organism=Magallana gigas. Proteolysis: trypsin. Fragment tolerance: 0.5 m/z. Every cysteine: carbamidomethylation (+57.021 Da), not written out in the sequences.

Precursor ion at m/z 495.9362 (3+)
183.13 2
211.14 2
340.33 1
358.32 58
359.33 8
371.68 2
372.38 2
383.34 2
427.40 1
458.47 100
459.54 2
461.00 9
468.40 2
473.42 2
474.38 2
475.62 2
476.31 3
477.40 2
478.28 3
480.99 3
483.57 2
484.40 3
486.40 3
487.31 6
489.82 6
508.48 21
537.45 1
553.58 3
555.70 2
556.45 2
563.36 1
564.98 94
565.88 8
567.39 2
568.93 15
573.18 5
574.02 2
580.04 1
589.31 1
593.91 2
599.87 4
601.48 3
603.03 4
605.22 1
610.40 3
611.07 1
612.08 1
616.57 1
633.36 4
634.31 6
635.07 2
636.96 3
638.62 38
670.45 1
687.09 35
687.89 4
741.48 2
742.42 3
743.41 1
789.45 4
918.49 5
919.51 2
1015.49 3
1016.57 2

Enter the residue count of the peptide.
14 residues.

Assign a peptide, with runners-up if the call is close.
LPAVDLFEKDPGGK
ID confidence: confident
Runners-up: -

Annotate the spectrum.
{"y4": 358.32, "y6": 601.48, "y11(2+)": 603.03, "y12(2+)": 638.62, "y13(2+)": 687.09, "y13(3+)": 458.47, "b10(2+)": 564.98, "b5-H2O": 478.28, "y4 13C": 359.33}

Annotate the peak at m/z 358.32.
m/z 358.32, ion y4, the last 4 residues (PGGK), charge 1+.